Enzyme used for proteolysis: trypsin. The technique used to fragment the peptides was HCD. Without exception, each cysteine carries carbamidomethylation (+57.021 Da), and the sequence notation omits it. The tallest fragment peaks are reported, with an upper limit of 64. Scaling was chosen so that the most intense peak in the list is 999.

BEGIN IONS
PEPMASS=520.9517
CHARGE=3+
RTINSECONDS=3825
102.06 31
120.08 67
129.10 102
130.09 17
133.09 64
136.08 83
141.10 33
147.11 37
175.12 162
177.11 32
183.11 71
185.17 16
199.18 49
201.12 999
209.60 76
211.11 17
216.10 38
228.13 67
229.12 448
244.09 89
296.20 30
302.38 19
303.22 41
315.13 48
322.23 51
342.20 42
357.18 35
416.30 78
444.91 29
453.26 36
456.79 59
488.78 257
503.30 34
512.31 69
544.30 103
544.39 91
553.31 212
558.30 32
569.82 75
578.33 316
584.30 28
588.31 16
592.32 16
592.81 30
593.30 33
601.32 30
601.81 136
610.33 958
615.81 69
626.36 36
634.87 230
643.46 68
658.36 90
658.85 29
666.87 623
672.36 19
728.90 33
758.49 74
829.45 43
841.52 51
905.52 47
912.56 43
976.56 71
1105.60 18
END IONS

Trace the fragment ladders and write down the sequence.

The neutral mass of the precursor (m/z 520.9517, 3+) is 1559.833 Da.

With water plus a proton (19.018) as the starting point, the y ladder from the C-terminus reads:
y1 175.12: +156.10 = R
y2 303.22: +128.10 = K
y3 416.30: +113.08 = L/I
y4 544.39: +128.09 = K
y5 643.46: +99.07 = V
y6 758.49: +115.03 = D
y7 905.52: +147.03 = M(+15.99)
y8 976.56: +71.04 = A
y9 1105.60: +129.04 = E
Taking the last y ion from MH+ leaves 455.24 = a gap of unknown composition

b ladder from the N-terminus, baseline proton = 1.007:
b2 229.12: +228.11 = a gap (could be D + L/I, or E + V, or M + P, in either order)
b3 342.20: +113.08 = L/I

Between the cleavages of b 342.20 and y 1105.60, by the precursor mass: 114.05 = N

Combined: <gap 228.11>LNEAM[Oxidation]DVKLKR. These steps give only the mass of each gap. L is written for L/I.

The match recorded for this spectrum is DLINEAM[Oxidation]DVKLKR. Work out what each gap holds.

Gap 228.11 -> DL (228.111)
Whole peptide: calculated 1559.834 Da, measured 1559.833.

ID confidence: 0.99
Assignments:
- 175.12: y1
- 303.22: y2
- 416.30: y3
- 544.39: y4
- 643.46: y5
- 322.23: y5²⁺
- 758.49: y6
- 905.52: y7
- 453.26: y7²⁺
- 976.56: y8
- 488.78: y8²⁺
- 1105.60: y9
- 553.31: y9²⁺
- 610.33: y10²⁺
- 666.87: y11²⁺
- 444.91: y11³⁺
- 229.12: b2
- 342.20: b3
- 841.52: y7-CH4SO
- 912.56: y8-CH4SO
- 456.79: y8-CH4SO²⁺
- 544.30: y9-H2O²⁺
- 578.33: y10-CH4SO²⁺
- 601.32: y10-H2O²⁺
- 601.81: y10-NH3²⁺
- 634.87: y11-CH4SO²⁺
- 658.36: y11-NH3²⁺
- 211.11: b2-H2O
- 201.12: a2
- 216.10: NE-CO internal
- 228.13: IN internal
- 244.09: NE internal
- 315.13: NEA internal
- 357.18: INE internal
- 102.06: immonium E